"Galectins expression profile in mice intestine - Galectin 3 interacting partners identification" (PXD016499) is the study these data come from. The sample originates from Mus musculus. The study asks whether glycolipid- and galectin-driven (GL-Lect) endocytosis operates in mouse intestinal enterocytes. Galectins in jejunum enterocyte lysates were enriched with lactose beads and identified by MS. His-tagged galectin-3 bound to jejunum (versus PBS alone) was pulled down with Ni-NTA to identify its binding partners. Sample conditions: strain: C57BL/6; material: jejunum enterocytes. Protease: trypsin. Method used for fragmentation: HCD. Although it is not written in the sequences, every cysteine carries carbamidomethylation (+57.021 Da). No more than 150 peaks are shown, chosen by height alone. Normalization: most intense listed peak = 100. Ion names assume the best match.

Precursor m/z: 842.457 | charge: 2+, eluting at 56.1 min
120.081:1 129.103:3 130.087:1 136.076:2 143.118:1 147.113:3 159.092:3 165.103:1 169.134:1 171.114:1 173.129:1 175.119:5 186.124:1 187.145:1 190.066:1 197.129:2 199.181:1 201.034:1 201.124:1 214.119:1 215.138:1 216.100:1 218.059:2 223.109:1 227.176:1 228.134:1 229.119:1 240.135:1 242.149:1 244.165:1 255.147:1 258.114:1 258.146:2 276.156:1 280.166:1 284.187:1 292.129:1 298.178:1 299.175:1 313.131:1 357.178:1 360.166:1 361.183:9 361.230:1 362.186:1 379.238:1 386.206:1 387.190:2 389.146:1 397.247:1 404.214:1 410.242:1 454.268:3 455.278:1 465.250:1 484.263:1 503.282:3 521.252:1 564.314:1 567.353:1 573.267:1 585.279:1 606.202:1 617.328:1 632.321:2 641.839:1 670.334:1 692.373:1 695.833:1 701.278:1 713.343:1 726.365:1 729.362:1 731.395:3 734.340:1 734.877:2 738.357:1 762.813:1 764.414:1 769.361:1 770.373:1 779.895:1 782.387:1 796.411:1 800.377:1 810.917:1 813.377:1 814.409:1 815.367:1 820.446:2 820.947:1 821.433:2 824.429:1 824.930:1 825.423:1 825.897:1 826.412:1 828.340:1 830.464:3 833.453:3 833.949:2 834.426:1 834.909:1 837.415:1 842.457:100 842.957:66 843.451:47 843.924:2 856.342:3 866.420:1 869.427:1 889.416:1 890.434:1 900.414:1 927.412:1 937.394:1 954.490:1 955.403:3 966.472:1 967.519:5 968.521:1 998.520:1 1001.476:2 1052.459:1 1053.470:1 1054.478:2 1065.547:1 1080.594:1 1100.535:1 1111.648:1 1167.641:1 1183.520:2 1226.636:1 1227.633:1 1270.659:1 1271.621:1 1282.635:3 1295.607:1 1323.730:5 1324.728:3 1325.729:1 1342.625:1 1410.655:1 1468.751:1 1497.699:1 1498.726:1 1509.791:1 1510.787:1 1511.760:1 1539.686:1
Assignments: y1 +R 175.12; y3 +GE 361.18; y5 +PD 573.27; y6 +R 729.36; b2 +(+26)-VA 197.13; b3 +T 298.18; b4 +V 397.25; b5 +G 454.27; b6 +L 567.35; b11 1111.65; b13 +PD 1323.73; b15 +GE 1509.79; y7-NH3 813.38; y8-NH3 900.41; y9-NH3 1001.48; y10-NH3 1100.54; y12-NH3 1270.66; b3-H2O 280.17; b4-H2O 379.24; a2 169.13; precursor-H2O++ 833.45; precursor++ 842.46; internal TVG-H2O 240.14; internal TVG 258.15; y3 isotope 362.19; precursor-H2O++ isotope 833.95; precursor++ isotope 842.96; precursor++ 2nd isotope 843.45; b13 isotope 1324.73; b13 2nd isotope 1325.73; b15 isotope 1510.79
Proposed sequence: (+26)-VATVGLVTSTRPDGER (very weak)